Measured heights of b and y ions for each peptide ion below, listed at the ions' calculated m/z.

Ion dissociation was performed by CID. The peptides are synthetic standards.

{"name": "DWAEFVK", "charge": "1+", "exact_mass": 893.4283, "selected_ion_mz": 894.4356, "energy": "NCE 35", "peaks": {"302.11": [1252, "b2+"], "373.15": [2196, "b3+"], "393.25": [3711, "y3+"], "502.19": [3191, "b4+"], "522.29": [1814, "y4+"], "593.33": [2034, "y5+"], "649.26": [7495, "b5+"], "748.33": [5464, "b6+"], "779.41": [10000, "y6+"]}}

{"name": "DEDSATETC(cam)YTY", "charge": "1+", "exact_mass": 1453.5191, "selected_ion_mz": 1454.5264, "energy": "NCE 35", "peaks": {"446.19": [71, "y3+"], "447.14": [35, "b4+"], "518.17": [170, "b5+"], "606.22": [424, "y4+"], "619.22": [659, "b6+"], "707.27": [1761, "y5+"], "748.26": [1116, "b7+"], "836.31": [771, "y6+"], "849.31": [2615, "b8+"], "937.36": [2177, "y7+"], "1008.40": [690, "y8+"], "1009.34": [3203, "b9+"], "1095.43": [875, "y9+"], "1172.40": [7236, "b10+"], "1210.46": [712, "y10+"], "1273.45": [10000, "b11+"], "1339.50": [132, "y11+"]}}

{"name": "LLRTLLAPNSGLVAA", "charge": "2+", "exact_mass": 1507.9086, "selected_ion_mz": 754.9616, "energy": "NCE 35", "peaks": {"227.18": [26, "b2+"], "260.16": [197, "y3+"], "373.24": [91, "y4+"], "383.28": [333, "b3+"], "391.27": [2, "b7++"], "430.27": [84, "y5+"], "484.32": [248, "b4+"], "517.30": [183, "y6+"], "540.33": [241, "b10++"], "568.84": [1324, "b11++"], "597.41": [1211, "b5+"], "625.39": [2180, "b12++"], "631.34": [344, "y7+"], "641.88": [421, "y13++"], "674.92": [10000, "b13++"], "698.42": [332, "y14++"], "710.44": [9712, "b14++"], "710.49": [9712, "b6+"], "728.39": [5688, "y8+"], "781.53": [7422, "b7+"], "799.43": [2676, "y9+"], "878.58": [182, "b8+"], "912.51": [454, "y10+"], "992.63": [442, "b9+"], "1025.60": [143, "y11+"], "1079.66": [328, "b10+"], "1126.65": [253, "y12+"], "1136.68": [367, "b11+"], "1249.76": [1334, "b12+"], "1282.75": [87, "y13+"], "1348.83": [232, "b13+"]}}

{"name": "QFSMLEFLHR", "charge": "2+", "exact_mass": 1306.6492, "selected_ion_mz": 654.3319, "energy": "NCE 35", "peaks": {"276.13": [2189, "b2+"], "312.18": [3323, "y2+"], "351.19": [819, "y5++"], "363.17": [1072, "b3+"], "407.73": [1268, "y6++"], "425.26": [3188, "y3+"], "473.25": [1070, "y7++"], "494.21": [2064, "b4+"], "516.77": [7769, "y8++"], "567.28": [2421, "b9++"], "572.33": [8320, "y4+"], "590.30": [7642, "y9++"], "607.29": [5332, "b5+"], "701.37": [9478, "y5+"], "736.33": [2020, "b6+"], "814.46": [5005, "y6+"], "883.40": [1084, "b7+"], "945.50": [1451, "y7+"], "996.49": [1545, "b8+"], "1032.53": [10000, "y8+"], "1133.54": [2644, "b9+"], "1179.60": [1207, "y9+"]}}

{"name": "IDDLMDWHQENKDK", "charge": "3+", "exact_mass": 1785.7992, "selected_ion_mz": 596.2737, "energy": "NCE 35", "peaks": {"229.12": [950, "b2+"], "262.14": [41, "y2+"], "317.16": [23, "y5++"], "344.15": [997, "b3+"], "381.19": [45, "y6++"], "390.23": [67, "y3+"], "449.72": [266, "y7++"], "457.23": [315, "b4+"], "504.28": [152, "y4+"], "513.72": [61, "b8++"], "542.76": [1924, "y8++"], "577.75": [242, "b9++"], "588.27": [376, "b5+"], "600.28": [139, "y9++"], "633.32": [109, "y5+"], "665.80": [3589, "y10++"], "699.29": [63, "b11++"], "703.30": [354, "b6+"], "722.34": [1520, "y11++"], "761.38": [186, "y6+"], "763.34": [99, "b12++"], "779.85": [10000, "y12++"], "820.85": [267, "b13++"], "837.36": [6289, "y13++"], "889.38": [56, "b7+"], "898.44": [89, "y7+"], "1026.43": [40, "b8+"], "1084.52": [77, "y8+"], "1199.54": [12, "y9+"], "1283.54": [4, "b10+"], "1397.58": [8, "b11+"]}}

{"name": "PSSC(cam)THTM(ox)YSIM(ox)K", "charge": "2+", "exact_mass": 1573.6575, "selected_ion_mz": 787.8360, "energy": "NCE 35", "peaks": {"272.12": [383, "b3+"], "294.15": [3040, "y2+"], "386.16": [202, "b7++"], "402.69": [207, "y6++"], "407.23": [1466, "y3+"], "432.15": [849, "b4+"], "453.21": [164, "y7++"], "494.26": [5933, "y4+"], "521.74": [422, "y8++"], "533.20": [1259, "b5+"], "541.21": [1542, "b9++"], "572.26": [2080, "y9++"], "584.72": [972, "b10++"], "641.27": [3235, "b11++"], "652.28": [3242, "y10++"], "657.33": [4124, "y5+"], "670.26": [9541, "b6+"], "695.79": [7124, "y11++"], "714.78": [10000, "b12++"], "739.31": [5825, "y12++"], "771.31": [5420, "b7+"], "804.36": [1798, "y6+"], "905.41": [7358, "y7+"], "918.34": [3689, "b8+"], "1042.47": [3879, "y8+"], "1081.41": [5449, "b9+"], "1143.52": [3066, "y9+"], "1168.44": [1466, "b10+"], "1281.52": [7217, "b11+"], "1303.55": [903, "y10+"], "1390.58": [970, "y11+"], "1428.56": [2054, "b12+"], "1477.61": [182, "y12+"]}}

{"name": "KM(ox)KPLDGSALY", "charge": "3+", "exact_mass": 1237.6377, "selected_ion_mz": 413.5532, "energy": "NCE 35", "peaks": {"182.08": [2192, "y1+"], "251.15": [4, "b4++"], "276.14": [56, "b2+"], "295.17": [100, "y2+"], "307.69": [14, "b5++"], "365.20": [212, "b6++"], "366.20": [60, "y3+"], "404.23": [738, "b3+"], "453.23": [4, "y4+"], "472.75": [419, "b9++"], "482.26": [10, "y9++"], "501.29": [9, "b4+"], "510.26": [78, "y5+"], "529.29": [10000, "b10++"], "555.78": [10, "y10++"], "614.37": [611, "b5+"], "625.28": [17, "y6+"], "729.40": [131, "b6+"], "738.37": [14, "y7+"], "786.42": [1, "b7+"], "944.49": [3, "b9+"]}}

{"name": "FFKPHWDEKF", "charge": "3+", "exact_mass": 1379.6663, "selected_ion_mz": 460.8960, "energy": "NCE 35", "peaks": {"166.09": [2546, "y1+"], "212.12": [41, "y3++"], "212.12": [41, "b3++"], "294.18": [566, "y2+"], "295.14": [1604, "b2+"], "329.18": [1598, "b5++"], "362.67": [2296, "y5++"], "422.22": [433, "b6++"], "423.22": [1963, "y3+"], "423.24": [1963, "b3+"], "431.20": [750, "y6++"], "479.72": [3813, "y7++"], "479.73": [3813, "b7++"], "520.29": [268, "b4+"], "538.25": [1050, "y4+"], "543.77": [5884, "y8++"], "544.25": [5884, "b8++"], "608.30": [4390, "b9++"], "617.31": [10000, "y9++"], "657.35": [1250, "b5+"], "724.33": [967, "y5+"], "843.43": [148, "b6+"], "861.39": [405, "y6+"], "958.44": [734, "y7+"], "958.46": [734, "b7+"], "1087.50": [181, "b8+"]}}

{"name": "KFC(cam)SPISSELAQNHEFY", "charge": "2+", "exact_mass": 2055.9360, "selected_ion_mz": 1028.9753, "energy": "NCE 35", "peaks": {"329.15": [1315, "y2+"], "436.20": [2190, "b3+"], "454.22": [2983, "b8++"], "458.19": [5801, "y3+"], "511.24": [328, "y8++"], "523.23": [1631, "b4+"], "575.28": [1458, "b10++"], "595.25": [1350, "y4+"], "619.28": [2134, "y10++"], "620.29": [1259, "b5+"], "662.79": [202, "y11++"], "709.29": [656, "y5+"], "719.34": [5825, "y12++"], "733.37": [1750, "b6+"], "800.38": [2375, "b14++"], "811.38": [4280, "y14++"], "820.40": [5322, "b7+"], "837.35": [847, "y6+"], "864.90": [4390, "b15++"], "891.39": [514, "y15++"], "907.43": [771, "b8+"], "908.39": [2100, "y7+"], "938.44": [10000, "b16++"], "964.93": [1987, "y16++"], "1036.48": [414, "b9+"], "1149.56": [1874, "b10+"], "1150.52": [860, "y9+"], "1220.60": [1737, "b11+"], "1237.55": [1310, "y10+"], "1324.58": [2085, "y11+"], "1348.66": [1565, "b12+"], "1437.66": [245, "y12+"], "1462.70": [1418, "b13+"], "1534.72": [1744, "y13+"], "1599.76": [315, "b14+"], "1621.75": [736, "y14+"], "1728.80": [63, "b15+"], "1781.78": [344, "y15+"], "1928.85": [219, "y16+"]}}

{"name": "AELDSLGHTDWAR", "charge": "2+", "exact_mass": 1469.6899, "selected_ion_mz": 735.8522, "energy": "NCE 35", "peaks": {"246.16": [363, "y2+"], "314.17": [385, "b3+"], "393.19": [170, "y6++"], "421.70": [338, "y7++"], "429.20": [700, "b4+"], "432.24": [4475, "y3+"], "478.24": [356, "y8++"], "516.23": [687, "b5+"], "520.24": [66, "b10++"], "521.76": [2734, "y9++"], "547.26": [1917, "y4+"], "579.27": [1337, "y10++"], "613.28": [292, "b11++"], "629.31": [1012, "b6+"], "635.81": [7476, "y11++"], "648.31": [4346, "y5+"], "686.34": [646, "b7+"], "700.33": [1045, "y12++"], "785.37": [3242, "y6+"], "823.39": [1578, "b8+"], "842.39": [10000, "y7+"], "924.44": [793, "b9+"], "955.47": [2400, "y8+"], "1039.47": [3967, "b10+"], "1042.51": [2661, "y9+"], "1157.53": [1411, "y10+"], "1225.55": [498, "b11+"], "1270.62": [479, "y11+"], "1296.59": [667, "b12+"], "1399.66": [6, "y12+"]}}

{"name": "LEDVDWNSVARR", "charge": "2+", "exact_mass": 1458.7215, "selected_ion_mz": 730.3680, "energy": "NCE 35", "peaks": {"243.13": [191, "b2+"], "331.22": [70, "y2+"], "351.70": [113, "y6++"], "358.16": [469, "b3+"], "402.26": [132, "y3+"], "444.74": [10000, "y7++"], "457.23": [92, "b4+"], "501.33": [131, "y4+"], "502.26": [442, "y8++"], "551.79": [6514, "y9++"], "572.26": [448, "b5+"], "588.36": [256, "y5+"], "609.30": [3640, "y10++"], "643.31": [224, "b11++"], "673.83": [124, "y11++"], "702.40": [594, "y6+"], "758.34": [89, "b6+"], "872.38": [320, "b7+"], "888.48": [606, "y7+"], "959.41": [43, "b8+"], "1003.51": [100, "y8+"], "1058.48": [29, "b9+"], "1102.58": [4, "y9+"], "1129.52": [23, "b10+"], "1217.60": [47, "y10+"], "1285.62": [715, "b11+"]}}

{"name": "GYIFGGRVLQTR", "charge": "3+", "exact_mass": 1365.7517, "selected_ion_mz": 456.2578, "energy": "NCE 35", "peaks": {"175.12": [78, "y1+"], "221.09": [1884, "b2+"], "259.16": [79, "y4++"], "276.17": [59, "y2+"], "308.69": [22, "y5++"], "334.18": [2534, "b3+"], "376.20": [252, "b7++"], "386.74": [61, "y6++"], "404.23": [449, "y3+"], "415.25": [746, "y7++"], "425.73": [434, "b8++"], "443.76": [3972, "y8++"], "481.24": [781, "b4+"], "482.27": [688, "b9++"], "517.30": [10000, "y9++"], "517.31": [10000, "y4+"], "538.27": [276, "b5+"], "546.30": [169, "b10++"], "573.84": [7393, "y10++"], "596.83": [83, "b11++"], "616.38": [155, "y5+"], "655.37": [81, "y11++"], "751.39": [22, "b7+"], "850.46": [72, "b8+"], "963.54": [4, "b9+"]}}

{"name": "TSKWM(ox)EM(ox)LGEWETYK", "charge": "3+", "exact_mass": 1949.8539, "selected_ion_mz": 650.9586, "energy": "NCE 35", "peaks": {"189.09": [156, "b2+"], "206.12": [22, "y3++"], "252.13": [134, "b4++"], "310.18": [1111, "y2+"], "317.18": [543, "b3+"], "390.17": [830, "b6++"], "411.22": [1691, "y3+"], "428.20": [728, "y6++"], "463.69": [1425, "b7++"], "503.26": [1505, "b4+"], "513.25": [1943, "y8++"], "520.23": [4473, "b8++"], "540.27": [2600, "y4+"], "548.74": [1915, "b9++"], "613.27": [4846, "b10++"], "706.30": [1715, "b11++"], "724.81": [2405, "y11++"], "726.35": [4585, "y5+"], "770.83": [1395, "b12++"], "779.34": [1725, "b6+"], "817.85": [2172, "y12++"], "821.35": [2832, "b13++"], "855.39": [3958, "y6+"], "881.89": [3003, "y13++"], "912.41": [10000, "y7+"], "925.41": [1870, "y14++"], "926.37": [1881, "b7+"], "1025.49": [3013, "y8+"], "1039.46": [1149, "b8+"], "1096.48": [216, "b9+"], "1172.53": [1293, "y9+"], "1225.52": [264, "b10+"], "1301.57": [116, "y10+"], "1411.60": [30, "b11+"], "1448.61": [20, "y11+"], "1641.69": [12, "b13+"]}}

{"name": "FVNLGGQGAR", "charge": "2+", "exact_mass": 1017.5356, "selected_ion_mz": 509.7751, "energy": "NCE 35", "peaks": {"175.12": [307, "y1+"], "246.16": [207, "y2+"], "247.14": [2133, "b2+"], "273.14": [21, "y6++"], "303.18": [1043, "y3+"], "329.69": [42, "y7++"], "361.19": [3105, "b3+"], "386.71": [1610, "y8++"], "431.24": [383, "y4+"], "436.24": [283, "y9++"], "474.27": [3228, "b4+"], "488.26": [2401, "y5+"], "531.29": [779, "b5+"], "545.28": [10000, "y6+"], "588.31": [177, "b6+"], "658.36": [2366, "y7+"], "716.37": [417, "b7+"], "772.41": [8184, "y8+"], "773.39": [2384, "b8+"], "844.43": [315, "b9+"], "871.47": [161, "y9+"]}}